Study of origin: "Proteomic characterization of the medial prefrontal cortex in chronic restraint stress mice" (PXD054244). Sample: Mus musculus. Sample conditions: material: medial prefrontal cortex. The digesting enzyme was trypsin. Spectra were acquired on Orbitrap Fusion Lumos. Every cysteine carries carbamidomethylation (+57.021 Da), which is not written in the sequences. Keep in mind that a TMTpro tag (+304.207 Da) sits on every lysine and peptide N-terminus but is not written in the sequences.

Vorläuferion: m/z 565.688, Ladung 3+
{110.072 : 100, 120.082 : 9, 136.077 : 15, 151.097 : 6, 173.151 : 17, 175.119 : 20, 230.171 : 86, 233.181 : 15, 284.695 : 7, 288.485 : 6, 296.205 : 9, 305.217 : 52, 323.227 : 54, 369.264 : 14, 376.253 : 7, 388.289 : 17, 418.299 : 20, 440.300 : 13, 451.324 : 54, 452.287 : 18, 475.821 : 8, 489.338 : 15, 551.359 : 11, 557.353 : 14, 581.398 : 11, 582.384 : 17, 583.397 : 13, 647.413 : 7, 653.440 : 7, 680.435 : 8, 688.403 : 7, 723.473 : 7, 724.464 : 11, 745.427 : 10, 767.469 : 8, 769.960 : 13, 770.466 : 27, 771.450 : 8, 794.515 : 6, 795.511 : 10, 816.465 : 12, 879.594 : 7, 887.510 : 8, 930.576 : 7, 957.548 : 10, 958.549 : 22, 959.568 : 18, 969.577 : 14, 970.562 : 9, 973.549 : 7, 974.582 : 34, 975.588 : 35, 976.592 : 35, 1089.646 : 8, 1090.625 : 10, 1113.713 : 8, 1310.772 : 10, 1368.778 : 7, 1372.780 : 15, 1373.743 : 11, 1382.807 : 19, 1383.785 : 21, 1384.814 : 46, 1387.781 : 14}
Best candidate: KAAAYMK 99%
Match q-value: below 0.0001 | Species: Mus musculus | Observed mass: 1694.042 Da | Residues the ladder does not order: none
Ion assignments: 136.077 is Y immonium | 305.217 is tag ion | 369.264 is b1^2 | 440.300 is b3^2 | 451.324 is y1 | 475.821 is b4^2 | 557.353 is b5^2 | 745.427 is y3 | 816.465 is y4 | 879.594 is b3 | 887.510 is y5 | 958.549 is y6 | 1113.713 is b5